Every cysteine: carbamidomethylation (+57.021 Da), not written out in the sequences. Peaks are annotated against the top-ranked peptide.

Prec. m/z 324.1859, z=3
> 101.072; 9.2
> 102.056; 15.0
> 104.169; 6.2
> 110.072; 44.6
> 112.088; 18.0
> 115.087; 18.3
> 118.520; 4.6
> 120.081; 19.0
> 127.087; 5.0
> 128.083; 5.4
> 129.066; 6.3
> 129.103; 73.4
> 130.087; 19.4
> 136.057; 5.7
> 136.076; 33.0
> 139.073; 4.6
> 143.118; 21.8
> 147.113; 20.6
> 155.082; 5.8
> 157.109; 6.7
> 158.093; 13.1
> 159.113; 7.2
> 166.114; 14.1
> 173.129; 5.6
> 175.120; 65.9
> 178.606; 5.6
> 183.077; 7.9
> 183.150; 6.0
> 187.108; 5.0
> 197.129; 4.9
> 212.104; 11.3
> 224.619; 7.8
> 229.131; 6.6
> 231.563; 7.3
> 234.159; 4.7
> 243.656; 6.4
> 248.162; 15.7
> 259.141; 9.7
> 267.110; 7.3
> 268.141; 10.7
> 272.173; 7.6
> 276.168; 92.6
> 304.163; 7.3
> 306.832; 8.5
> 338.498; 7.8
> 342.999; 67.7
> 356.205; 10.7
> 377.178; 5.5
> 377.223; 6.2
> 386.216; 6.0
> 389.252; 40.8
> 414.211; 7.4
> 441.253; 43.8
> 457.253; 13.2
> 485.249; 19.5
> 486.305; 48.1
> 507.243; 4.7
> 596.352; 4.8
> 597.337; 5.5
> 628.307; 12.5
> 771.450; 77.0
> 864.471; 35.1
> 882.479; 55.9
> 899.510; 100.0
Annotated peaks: 899.510 y7 | 276.168 y2 | 771.450 y6 | 175.120 y1 | 882.479 y7-NH3 | 486.305 y4 | 441.253 y7-H2O 2+ | 389.252 y3 | 485.249 b4 | 112.088 imm(R-NH3) | 102.056 imm(E) | 457.253 a4 | 158.093 y1-NH3 | 356.205 b3 | 259.141 y2-NH3 | 101.072 imm(Q) | 183.077 b2-NH3 | 414.211 internal QRE | 157.109 y1-H2O | 243.656 y4 2+ | 377.223 y6-H2O 2+ | 178.606 b3 2+ | 597.337 y5-H2O
Suggested sequence: AQREPLTR
Chance of being right: 99%
Modifications: none
Monoisotopic mass: 969.5356 Da
Error: +0.3 ppm
Share of listed intensity explained: 54%
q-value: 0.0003
Organism: Mus musculus
Precursor neutral mass: 969.536 Da

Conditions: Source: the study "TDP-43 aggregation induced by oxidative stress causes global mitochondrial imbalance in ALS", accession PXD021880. The sample comes from Mus musculus. Cleavage enzyme: trypsin. The instrument in this experiment was Q Exactive HF. The peak lists were processed by MaxQuant, which moves fragments of known charge to their 1+ m/z.